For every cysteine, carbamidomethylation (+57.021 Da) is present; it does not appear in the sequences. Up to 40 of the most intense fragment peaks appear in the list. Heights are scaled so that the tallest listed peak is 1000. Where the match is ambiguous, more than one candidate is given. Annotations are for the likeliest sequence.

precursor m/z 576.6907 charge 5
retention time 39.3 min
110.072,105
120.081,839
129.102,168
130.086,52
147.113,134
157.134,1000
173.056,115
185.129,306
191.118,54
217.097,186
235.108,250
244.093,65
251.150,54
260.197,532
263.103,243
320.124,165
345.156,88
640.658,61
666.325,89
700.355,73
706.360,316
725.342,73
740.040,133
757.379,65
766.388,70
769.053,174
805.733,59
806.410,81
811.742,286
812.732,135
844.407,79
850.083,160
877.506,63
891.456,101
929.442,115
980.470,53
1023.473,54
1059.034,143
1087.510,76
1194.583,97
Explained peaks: [(147.113, "y1 +K"), (260.197, "y2 +I"), (877.506, "y8"), (1194.583, "y11 +SDD"), (666.325, "y12²⁺ +H"), (766.388, "y14²⁺ +SL"), (891.456, "y16²⁺ +HL"), (1059.034, "y19²⁺ +PTH"), (706.360, "y19³⁺"), (740.040, "y20³⁺ +T"), (769.053, "y21³⁺ +S"), (811.742, "y23³⁺ +GA"), (850.083, "y24³⁺ +D"), (185.129, "b2 +AI"), (129.102, "y1-H2O"), (130.086, "y1-NH3"), (757.379, "y14-H2O²⁺"), (157.134, "a2"), (173.056, "int. DG"), (235.108, "int. FD-CO"), (244.093, "int. DGA"), (251.150, "int. HL"), (263.103, "int. FD"), (320.124, "int. FDG"), (110.072, "H immonium"), (120.081, "F immonium")]
ID: AIFDGASTPTHHLSLHSDDSSTKVDIK
Confidence: near certain, 99%
Runners-up: none in contention
Mods: none
Molecular formula: C124H195N35O44
Share of listed intensity explained: 83%
From protein: Cerebral cavernous malformations 2 protein (CCM2, Q9BSQ5)
Protein positions: 232-258
Species: Homo sapiens
Residues the ladder does not order: A1-I2, G5-A6, P9-H11, H12-L13, S14-L15, S17-D19, S20-D25

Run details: Species sampled: Homo sapiens. Protease for the digest: trypsin. Peptides were fragmented with HCD.